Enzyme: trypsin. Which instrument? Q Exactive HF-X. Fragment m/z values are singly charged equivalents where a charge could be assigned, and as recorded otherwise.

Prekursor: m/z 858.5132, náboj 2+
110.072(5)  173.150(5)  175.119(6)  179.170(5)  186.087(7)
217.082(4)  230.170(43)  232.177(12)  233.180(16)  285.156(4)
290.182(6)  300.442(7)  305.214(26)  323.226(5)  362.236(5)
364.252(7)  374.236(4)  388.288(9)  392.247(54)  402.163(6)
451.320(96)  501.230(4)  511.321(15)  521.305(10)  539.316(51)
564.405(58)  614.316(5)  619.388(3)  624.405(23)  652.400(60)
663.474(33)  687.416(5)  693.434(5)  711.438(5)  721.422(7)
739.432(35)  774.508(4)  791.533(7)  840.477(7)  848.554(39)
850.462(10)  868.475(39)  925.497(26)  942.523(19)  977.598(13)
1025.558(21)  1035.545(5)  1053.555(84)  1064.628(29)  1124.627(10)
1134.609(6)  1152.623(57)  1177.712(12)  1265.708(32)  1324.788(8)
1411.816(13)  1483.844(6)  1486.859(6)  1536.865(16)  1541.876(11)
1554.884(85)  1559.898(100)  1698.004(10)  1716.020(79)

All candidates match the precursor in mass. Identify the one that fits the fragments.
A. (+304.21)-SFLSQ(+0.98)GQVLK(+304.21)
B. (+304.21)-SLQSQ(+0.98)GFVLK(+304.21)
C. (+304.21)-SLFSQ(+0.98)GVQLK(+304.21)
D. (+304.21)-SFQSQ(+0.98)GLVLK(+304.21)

Pick A, (+304.21)-SFLSQ(+0.98)GQVLK(+304.21). b and y ions matched to peaks: 18 for A, 8 for B, 14 for C and 10 for D.

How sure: 0.99
Matched peaks: internal-GQ (186.087), internal-SQ(+0.98) (217.082), internal-GQV (285.156), tag ion (305.214), a1 (364.252), b1 (392.247), internal-SQ(+0.98)GQ (402.163), y1 (451.320), a2 (511.321), b2-H2O (521.305), b2 (539.316), y2 (564.405), a3 (624.405), b3 (652.400), y3 (663.474), a4 (711.438), b4-H2O (721.422), b4 (739.432), y4-NH3 (774.508), y4 (791.533), a5 (840.477), y5 (848.554), b5-H2O (850.462), b5 (868.475), b6 (925.497), y6 (977.598), a7 (1025.558), b7-H2O (1035.545), b7 (1053.555), y7 (1064.628), a8 (1124.627), b8-H2O (1134.609), b8 (1152.623), y8 (1177.712), b9 (1265.708), y9 (1324.788), prec (1716.020)